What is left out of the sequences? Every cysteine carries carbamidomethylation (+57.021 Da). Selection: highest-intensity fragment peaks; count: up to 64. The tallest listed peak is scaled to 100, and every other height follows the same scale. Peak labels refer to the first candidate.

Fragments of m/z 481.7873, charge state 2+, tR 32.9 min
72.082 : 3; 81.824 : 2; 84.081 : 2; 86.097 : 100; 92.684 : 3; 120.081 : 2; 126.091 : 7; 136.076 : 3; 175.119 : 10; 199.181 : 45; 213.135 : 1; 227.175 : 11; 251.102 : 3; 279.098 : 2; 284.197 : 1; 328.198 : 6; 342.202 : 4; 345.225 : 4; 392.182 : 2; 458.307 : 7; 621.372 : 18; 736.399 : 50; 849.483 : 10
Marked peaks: 175.119 = y1, 345.225 = y2, 458.307 = y3, 621.372 = y4, 736.399 = y5, 849.483 = y6, 227.175 = b2, 342.202 = b3, 328.198 = y2-NH3, 199.181 = a2, 251.102 = int DY-CO, 279.098 = int DY, 284.197 = int LK[Acetyl], 392.182 = int LDY, 86.097 = imm. L/I, 126.091 = imm. K(ac)-NH3, 136.076 = imm. Y
Possible peptides:
1) LLDYLK[Acetyl]R	highly likely, 90%
Elemental formula: C45H75N11O12; Intensity explained: 96%; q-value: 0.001; Precursor neutral mass: 961.560 Da

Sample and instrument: Conditions of this sample: method: data-dependent acquisition. Proteolysis was carried out with trypsin. Fragmentation mode: HCD.